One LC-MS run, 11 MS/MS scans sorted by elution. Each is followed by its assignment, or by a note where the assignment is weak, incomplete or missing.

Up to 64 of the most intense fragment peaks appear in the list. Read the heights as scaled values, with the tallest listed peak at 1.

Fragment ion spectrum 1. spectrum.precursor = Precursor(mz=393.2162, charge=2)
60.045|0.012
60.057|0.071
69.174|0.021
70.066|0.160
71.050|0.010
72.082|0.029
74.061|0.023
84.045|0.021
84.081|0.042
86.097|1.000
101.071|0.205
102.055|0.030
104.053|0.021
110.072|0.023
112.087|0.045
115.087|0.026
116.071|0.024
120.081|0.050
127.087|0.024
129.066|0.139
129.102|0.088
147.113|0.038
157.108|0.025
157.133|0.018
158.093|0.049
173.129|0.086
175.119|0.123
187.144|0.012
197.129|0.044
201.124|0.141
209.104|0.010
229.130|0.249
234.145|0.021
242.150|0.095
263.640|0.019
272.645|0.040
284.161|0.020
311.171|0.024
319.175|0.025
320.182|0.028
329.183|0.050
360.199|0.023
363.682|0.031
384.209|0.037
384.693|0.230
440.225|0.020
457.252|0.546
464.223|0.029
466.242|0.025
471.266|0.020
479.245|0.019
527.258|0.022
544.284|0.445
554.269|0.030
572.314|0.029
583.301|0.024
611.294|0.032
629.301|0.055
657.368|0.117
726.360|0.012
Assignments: none
Peptide matches: none found

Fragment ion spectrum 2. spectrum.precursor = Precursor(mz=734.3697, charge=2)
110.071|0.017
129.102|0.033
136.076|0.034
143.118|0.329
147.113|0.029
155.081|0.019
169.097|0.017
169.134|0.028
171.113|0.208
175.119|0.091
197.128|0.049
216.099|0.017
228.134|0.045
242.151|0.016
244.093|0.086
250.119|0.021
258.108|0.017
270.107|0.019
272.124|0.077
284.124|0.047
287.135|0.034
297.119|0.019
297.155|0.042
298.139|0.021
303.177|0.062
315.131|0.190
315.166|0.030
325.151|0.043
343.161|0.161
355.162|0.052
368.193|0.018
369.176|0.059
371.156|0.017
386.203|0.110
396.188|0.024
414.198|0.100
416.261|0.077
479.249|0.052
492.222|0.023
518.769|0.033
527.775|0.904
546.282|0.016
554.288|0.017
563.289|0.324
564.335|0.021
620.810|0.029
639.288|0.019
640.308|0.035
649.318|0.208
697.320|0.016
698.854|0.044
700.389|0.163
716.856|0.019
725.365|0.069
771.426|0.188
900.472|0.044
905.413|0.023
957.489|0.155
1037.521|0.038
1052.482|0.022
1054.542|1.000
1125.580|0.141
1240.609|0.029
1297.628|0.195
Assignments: none
Peptide matches: no peptide assigned

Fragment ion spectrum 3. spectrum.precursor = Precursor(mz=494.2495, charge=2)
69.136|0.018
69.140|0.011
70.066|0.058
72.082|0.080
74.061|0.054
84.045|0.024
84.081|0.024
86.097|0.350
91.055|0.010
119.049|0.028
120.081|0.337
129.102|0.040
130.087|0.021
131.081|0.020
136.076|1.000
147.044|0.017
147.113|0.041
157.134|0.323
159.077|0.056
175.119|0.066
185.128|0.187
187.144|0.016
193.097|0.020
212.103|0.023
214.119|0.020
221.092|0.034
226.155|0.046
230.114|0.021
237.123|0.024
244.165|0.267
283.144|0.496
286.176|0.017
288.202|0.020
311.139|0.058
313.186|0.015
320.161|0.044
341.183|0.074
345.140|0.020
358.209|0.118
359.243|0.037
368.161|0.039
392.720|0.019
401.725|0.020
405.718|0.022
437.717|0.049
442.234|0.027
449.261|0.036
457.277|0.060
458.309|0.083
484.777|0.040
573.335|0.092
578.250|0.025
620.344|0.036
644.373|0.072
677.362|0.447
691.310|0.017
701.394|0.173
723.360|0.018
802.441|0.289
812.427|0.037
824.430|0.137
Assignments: none
Peptide matches: unassigned

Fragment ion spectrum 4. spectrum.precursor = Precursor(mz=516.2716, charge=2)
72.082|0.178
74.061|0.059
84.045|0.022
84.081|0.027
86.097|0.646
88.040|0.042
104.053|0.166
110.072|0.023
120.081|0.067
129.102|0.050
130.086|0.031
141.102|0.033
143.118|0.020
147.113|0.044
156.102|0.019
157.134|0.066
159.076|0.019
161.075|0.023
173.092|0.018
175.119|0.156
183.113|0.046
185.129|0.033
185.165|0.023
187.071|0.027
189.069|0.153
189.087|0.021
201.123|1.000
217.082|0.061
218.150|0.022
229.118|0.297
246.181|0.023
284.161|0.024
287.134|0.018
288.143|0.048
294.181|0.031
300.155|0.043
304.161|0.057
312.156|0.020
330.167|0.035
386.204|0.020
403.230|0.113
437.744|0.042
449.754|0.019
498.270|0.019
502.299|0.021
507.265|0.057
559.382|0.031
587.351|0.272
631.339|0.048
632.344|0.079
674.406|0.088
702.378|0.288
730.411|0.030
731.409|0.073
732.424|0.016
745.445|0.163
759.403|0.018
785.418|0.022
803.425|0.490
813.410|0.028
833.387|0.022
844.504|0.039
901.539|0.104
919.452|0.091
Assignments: 175.119 [y1], 304.161 [y2], 403.230 [y3], 587.351 [y5], 294.181 [y5++], 702.378 [y6], 803.425 [y7], 229.118 [b2], 330.167 [b3], 287.134 [y2-NH3], 386.204 [y3-NH3], 785.418 [y7-H2O], 449.754 [y8-H2O++], 312.156 [b3-H2O], 88.040 [a1], 201.123 [a2], 507.265 [p-H2O++], 157.134 [int AL-CO], 159.076 [int DA-CO], 185.129 [int AL], 187.071 [int DA], 189.087 [int TD-CO], 217.082 [int TD], 300.155 [int DAL], 72.082 [Imm-V], 74.061 [Imm-T], 84.045 [Imm-E-H2O], 86.097 [Imm-L/I]
Peptide matches:
- DLTDALVER (fairly high)
PTMs: none
Explained intensity: 70%
Protein match: Trigger factor (tig, A0A3G8M2I2)

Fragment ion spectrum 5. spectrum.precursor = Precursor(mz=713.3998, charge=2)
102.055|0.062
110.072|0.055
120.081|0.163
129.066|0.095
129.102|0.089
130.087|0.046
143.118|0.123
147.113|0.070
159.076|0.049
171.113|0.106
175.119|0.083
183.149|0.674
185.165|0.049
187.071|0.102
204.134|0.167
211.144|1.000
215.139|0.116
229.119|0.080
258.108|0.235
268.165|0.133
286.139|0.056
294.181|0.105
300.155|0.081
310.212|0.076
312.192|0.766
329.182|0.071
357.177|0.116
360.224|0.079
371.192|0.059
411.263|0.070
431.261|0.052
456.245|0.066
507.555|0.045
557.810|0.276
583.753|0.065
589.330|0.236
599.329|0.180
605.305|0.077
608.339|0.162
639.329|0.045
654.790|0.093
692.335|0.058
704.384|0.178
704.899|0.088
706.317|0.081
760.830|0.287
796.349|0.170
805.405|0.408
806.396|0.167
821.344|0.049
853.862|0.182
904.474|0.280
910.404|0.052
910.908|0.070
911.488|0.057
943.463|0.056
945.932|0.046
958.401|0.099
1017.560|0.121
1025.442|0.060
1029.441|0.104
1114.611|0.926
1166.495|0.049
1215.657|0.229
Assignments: none
Peptide matches: no reliable match

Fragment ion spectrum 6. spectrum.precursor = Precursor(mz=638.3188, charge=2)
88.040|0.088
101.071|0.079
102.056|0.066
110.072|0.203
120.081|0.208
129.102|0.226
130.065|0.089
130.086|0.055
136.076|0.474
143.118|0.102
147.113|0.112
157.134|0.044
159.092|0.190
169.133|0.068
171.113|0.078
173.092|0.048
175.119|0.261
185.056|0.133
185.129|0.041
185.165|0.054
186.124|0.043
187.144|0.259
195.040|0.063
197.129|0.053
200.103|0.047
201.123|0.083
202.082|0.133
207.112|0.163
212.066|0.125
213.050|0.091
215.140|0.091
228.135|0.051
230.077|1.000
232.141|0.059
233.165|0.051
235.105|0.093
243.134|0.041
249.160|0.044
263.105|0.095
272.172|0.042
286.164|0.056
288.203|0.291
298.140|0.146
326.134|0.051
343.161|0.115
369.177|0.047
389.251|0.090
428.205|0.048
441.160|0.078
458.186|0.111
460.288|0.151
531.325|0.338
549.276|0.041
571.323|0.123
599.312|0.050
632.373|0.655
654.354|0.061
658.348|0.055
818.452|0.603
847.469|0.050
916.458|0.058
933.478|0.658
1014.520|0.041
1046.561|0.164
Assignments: none
Peptide matches: unknown

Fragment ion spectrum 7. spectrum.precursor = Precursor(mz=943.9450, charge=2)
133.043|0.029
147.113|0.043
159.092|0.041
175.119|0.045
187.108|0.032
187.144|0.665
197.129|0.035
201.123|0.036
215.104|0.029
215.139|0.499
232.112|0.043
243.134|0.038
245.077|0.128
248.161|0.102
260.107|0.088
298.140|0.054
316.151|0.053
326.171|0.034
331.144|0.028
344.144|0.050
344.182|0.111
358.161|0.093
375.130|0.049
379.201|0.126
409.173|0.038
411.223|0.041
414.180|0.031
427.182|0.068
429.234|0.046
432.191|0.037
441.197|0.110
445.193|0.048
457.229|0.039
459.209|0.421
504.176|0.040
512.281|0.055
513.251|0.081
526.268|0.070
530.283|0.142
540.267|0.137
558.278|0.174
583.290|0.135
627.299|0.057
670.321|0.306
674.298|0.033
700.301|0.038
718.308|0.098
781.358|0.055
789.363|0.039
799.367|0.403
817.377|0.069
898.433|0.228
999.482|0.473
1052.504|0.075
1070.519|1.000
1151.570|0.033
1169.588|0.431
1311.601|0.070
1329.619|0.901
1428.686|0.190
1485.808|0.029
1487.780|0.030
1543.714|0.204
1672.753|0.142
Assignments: none
Peptide matches: no peptide assigned

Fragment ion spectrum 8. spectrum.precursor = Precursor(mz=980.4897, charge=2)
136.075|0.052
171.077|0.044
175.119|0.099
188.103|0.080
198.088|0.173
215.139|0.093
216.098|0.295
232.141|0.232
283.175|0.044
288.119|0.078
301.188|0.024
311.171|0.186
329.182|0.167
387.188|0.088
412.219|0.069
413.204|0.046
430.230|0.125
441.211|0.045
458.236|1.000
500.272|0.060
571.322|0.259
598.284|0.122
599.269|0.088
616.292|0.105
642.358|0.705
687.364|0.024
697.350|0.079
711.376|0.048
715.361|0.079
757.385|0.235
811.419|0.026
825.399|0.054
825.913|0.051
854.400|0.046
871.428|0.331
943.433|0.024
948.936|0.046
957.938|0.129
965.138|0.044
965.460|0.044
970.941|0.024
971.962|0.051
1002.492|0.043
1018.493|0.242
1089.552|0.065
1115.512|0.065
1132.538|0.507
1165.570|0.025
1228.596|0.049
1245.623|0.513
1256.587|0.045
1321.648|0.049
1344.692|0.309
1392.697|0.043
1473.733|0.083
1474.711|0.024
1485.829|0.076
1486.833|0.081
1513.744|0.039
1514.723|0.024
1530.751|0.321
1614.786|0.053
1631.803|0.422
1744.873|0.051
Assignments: none
Peptide matches: no peptide assigned

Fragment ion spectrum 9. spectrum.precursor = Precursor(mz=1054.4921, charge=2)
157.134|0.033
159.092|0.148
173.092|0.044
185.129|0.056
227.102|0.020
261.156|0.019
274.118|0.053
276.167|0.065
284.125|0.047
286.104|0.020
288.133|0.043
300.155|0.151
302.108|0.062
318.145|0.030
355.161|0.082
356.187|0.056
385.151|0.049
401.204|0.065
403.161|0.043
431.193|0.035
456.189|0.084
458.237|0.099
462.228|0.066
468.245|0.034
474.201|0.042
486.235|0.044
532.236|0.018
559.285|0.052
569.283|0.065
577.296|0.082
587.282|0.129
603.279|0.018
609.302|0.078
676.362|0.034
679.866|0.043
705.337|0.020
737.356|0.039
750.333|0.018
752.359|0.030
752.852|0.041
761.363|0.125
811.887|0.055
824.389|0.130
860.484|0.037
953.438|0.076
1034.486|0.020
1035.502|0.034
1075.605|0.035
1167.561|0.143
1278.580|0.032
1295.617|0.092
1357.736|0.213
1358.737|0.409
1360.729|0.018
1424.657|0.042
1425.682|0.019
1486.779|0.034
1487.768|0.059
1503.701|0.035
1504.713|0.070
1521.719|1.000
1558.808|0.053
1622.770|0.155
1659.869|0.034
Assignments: none
Peptide matches: no peptide assigned

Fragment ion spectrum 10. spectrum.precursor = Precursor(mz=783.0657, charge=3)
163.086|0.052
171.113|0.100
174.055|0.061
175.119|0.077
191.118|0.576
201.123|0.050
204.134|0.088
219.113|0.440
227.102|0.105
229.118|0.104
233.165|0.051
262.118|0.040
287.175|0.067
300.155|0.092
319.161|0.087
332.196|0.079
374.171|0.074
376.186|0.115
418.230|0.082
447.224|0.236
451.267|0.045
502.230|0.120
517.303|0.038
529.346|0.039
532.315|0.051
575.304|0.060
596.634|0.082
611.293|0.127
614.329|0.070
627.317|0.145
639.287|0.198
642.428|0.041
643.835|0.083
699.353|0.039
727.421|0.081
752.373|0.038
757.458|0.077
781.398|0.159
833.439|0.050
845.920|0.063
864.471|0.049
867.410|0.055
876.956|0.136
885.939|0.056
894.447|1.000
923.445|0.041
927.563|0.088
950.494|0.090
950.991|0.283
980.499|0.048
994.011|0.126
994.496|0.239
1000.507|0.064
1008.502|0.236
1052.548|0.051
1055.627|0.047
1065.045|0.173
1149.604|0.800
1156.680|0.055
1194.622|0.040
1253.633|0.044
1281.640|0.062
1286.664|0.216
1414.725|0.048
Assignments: none
Peptide matches: no peptide assigned

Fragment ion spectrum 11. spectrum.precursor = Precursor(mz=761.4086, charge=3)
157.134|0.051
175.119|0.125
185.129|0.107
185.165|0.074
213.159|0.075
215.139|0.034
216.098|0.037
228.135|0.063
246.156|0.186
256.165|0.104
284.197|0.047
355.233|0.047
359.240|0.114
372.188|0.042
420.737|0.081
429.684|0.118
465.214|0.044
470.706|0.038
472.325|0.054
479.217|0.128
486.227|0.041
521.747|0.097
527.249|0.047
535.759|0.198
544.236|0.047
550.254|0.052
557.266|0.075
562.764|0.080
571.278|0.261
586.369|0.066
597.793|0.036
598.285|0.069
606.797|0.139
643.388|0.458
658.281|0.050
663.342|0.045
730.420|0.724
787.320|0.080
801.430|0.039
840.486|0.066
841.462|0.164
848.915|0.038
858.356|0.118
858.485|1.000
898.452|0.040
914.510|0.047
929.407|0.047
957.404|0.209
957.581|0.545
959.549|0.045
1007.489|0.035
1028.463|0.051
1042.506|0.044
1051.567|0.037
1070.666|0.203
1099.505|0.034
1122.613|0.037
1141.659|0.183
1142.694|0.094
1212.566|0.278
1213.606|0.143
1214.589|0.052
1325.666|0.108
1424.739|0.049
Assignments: none
Peptide matches: not identified

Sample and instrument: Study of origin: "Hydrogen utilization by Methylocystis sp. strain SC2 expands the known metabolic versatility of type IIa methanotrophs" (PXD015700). Biological source: Methylocystis hydrogenophila. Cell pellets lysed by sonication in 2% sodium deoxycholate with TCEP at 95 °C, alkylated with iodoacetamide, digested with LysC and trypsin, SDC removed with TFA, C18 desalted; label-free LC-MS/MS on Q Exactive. Recorded for this sample: strain: SC2; material: cells. Enzyme: trypsin. Analysis was carried out on Q Exactive.